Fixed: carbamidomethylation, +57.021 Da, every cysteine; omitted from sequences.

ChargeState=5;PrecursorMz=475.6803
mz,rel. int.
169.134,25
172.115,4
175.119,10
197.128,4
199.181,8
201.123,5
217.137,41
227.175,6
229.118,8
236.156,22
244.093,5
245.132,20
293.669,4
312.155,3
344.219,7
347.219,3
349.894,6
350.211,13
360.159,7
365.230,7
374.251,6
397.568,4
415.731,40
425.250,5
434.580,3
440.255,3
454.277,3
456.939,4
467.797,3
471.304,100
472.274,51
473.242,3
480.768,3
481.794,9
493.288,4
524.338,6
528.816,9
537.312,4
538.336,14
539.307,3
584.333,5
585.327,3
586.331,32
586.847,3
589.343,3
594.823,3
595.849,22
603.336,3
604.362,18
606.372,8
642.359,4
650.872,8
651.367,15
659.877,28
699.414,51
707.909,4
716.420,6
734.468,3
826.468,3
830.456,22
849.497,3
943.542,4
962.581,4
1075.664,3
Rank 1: KVHQLKDLLDQILMLDPAKR
ID confidence: 0.99
Mods: none; Monoisotopic mass: 2373.3566 Da; Share of listed intensity explained: 85%; Species: Homo sapiens; Observed mass: 2373.365 Da; Residues the ladder does not order: K1-H3, A18-K19
Peak annotations: 471.30 is y4; 472.27 is y8++; 699.41 is y6; 217.14 is internal LM-CO; 415.73 is y7++; 586.33 is y5; 659.88 is b11++; 236.16 is y4++; 595.85 is b10++; 830.46 is y7; 245.13 is internal LM; 651.37 is b11-NH3++; 538.34 is b9++; 350.21 is y6++; 175.12 is y1; 528.82 is y9++; 481.79 is b8++; 199.18 is internal LL-CO; 606.37 is b5; 229.12 is internal DL; 650.87 is b11-H2O++; 365.23 is b3; 360.16 is internal MLD; 374.25 is y3; 227.18 is internal LL; 716.42 is b12++; 244.09 is internal DQ; 201.12 is internal DL-CO; 425.25 is b7++; 584.33 is y10-NH3++; 943.54 is y8; 293.67 is y5++; 962.58 is b8; 397.57 is b10+++; 707.91 is b12-NH3++; 493.29 is b4; 454.28 is y4-NH3; 849.50 is b7; 586.85 is b10-H2O++; 473.24 is internal LMLD; 1075.66 is b9; 589.34 is b5-NH3; 440.26 is b11+++; 347.22 is b3-H2O; 734.47 is b6

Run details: The sample was sourced from Homo sapiens. Sample conditions: strain: HEK293T; material: cells; treatment: MAGED2 R446C bait; genotype: MAGED2 R446C. Protein cleavage by trypsin. Peptide fragmentation: HCD.